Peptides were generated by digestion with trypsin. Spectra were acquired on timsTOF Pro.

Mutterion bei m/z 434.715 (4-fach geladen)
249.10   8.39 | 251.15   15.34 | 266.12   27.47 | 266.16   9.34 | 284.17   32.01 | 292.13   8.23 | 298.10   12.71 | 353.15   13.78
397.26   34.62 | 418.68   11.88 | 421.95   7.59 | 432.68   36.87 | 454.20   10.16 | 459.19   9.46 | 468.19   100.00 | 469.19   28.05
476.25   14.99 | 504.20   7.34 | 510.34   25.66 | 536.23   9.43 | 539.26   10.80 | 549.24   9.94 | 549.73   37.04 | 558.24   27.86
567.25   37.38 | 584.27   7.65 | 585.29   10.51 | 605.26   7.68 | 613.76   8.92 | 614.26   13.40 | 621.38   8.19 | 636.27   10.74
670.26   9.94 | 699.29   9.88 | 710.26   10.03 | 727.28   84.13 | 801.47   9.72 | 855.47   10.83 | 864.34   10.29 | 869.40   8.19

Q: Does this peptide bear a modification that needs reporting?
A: Yes, it has carbamidomethylation on C6.

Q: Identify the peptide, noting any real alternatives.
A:
#1 HQSDVC(cam)HAYQILHK, 99%

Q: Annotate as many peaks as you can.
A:
- b2-NH3, 249.10
- int LH, 251.15
- b2, 266.12
- y2-H2O, 266.16
- y2, 284.17
- int YQ, 292.13
- int C(cam)H, 298.10
- b3, 353.15
- y3, 397.26
- b7^2+, 432.68
- b8-H2O^2+, 459.19
- b4, 468.19
- int AYQI, 476.25
- y4, 510.34
- a5, 539.26
- b5-H2O, 549.24
- b9^2+, 549.73
- b5, 567.25
- y9^2+, 585.29
- b10^2+, 613.76
- b10^2+ 13C, 614.26
- y5-NH3, 621.38
- b6-NH3, 710.26
- b6, 727.28
- y6, 801.47
- y7-NH3, 855.47
- b7, 864.34

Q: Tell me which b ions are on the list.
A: b2, b3, b4, b5, b6, b7, b9 and b10.